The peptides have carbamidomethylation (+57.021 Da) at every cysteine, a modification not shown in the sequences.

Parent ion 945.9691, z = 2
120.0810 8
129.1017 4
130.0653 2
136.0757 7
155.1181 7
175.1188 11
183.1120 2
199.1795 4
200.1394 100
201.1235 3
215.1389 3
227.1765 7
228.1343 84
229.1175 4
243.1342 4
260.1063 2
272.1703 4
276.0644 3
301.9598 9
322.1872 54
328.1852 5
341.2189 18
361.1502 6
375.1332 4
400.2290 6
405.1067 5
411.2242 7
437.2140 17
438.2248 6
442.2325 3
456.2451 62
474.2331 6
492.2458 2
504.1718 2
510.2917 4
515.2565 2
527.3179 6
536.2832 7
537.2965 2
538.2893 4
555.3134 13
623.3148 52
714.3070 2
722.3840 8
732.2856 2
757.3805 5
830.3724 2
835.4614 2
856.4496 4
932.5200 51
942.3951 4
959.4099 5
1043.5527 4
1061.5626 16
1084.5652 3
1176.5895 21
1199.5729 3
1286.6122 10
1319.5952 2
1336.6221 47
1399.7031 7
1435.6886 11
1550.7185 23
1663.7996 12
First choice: SGFSILSDDIVEIDQPR
ID confidence: 90%
Also possible: none in contention
Monoisotopic mass: 1889.9371 Da; Mass error: -7.1 ppm; Share of listed intensity explained: 9%
What each peak is:
mz,ion
120.0810,immonium F
175.1188,y1
272.1703,y2
361.1502,b4-H2O
400.2290,y3
474.2331,b5-H2O
492.2458,b5
515.2565,y4
757.3805,y6
856.4496,y7
1084.5652,y9
1199.5729,y10
1286.6122,y11
1399.7031,y12

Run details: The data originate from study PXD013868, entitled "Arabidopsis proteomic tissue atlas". The biological material was derived from Arabidopsis thaliana. Tissues homogenized, trypsin digested; full proteome fractionated by hydrophilic strong anion exchange (24 fractions), phosphopeptides IMAC-enriched and basic RP fractionated; native SEC (Superose 6, 80 fractions); DDA on Q Exactive HF. Sample conditions: strain: Columbia-0; genotype: wild type. Proteolysis: trypsin. The instrument was Q Exactive HF, and the fragmentation method was HCD.